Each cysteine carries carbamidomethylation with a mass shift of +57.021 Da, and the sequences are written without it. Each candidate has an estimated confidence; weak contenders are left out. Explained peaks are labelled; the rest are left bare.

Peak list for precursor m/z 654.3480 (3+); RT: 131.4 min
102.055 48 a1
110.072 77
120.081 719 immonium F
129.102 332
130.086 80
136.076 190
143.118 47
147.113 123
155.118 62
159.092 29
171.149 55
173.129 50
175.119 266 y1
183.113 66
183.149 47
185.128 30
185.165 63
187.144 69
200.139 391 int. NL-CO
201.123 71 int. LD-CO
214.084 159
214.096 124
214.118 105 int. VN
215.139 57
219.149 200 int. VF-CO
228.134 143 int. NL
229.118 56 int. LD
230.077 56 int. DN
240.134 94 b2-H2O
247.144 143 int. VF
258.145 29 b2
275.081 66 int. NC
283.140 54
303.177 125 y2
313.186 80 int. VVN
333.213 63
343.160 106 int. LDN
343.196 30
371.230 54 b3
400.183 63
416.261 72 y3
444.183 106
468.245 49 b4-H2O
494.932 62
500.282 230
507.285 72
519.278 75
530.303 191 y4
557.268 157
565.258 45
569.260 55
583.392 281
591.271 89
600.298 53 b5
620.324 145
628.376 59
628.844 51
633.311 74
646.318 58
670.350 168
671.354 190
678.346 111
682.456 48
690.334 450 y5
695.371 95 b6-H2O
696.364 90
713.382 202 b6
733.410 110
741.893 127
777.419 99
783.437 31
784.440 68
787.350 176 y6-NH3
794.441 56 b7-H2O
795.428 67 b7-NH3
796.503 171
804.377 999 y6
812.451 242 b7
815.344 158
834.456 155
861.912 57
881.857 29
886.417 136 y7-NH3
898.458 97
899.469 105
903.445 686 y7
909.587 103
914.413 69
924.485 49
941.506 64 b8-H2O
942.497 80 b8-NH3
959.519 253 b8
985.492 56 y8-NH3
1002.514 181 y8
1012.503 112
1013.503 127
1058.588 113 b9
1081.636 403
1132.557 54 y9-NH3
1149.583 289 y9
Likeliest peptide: EKLDNLVFVVNCNLQR (prob. 99%)
Calculated mass: 1960.0200 Da
Mass error: +1.1 ppm
Bond coverage: 13 of 15
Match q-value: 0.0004
Neutral mass: 1960.022 Da

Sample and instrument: Metaproteogenomic study of filamentous chemosynthetic microbial biofilms at a shallow-water CO2/H2S gas vent, comparing a young biofilm (grown 4 days on glass slides) with an established filament community on rocks. One sample of each stage was analysed by label-free metaproteomics, with metagenomes used for protein identification. Sample conditions: organism: microbial mat metagenome (Epsilon- and Gammaproteobacteria); material: filamentous microbial biofilm; setting: shallow-water marine gas vent, about 3 m depth; extract: total protein, Laemmli buffer and urea, in-gel trypsin digest; method: label-free nanoLC-MS/MS, C18, Q Exactive HF, data-dependent acquisition. Cleaved with trypsin.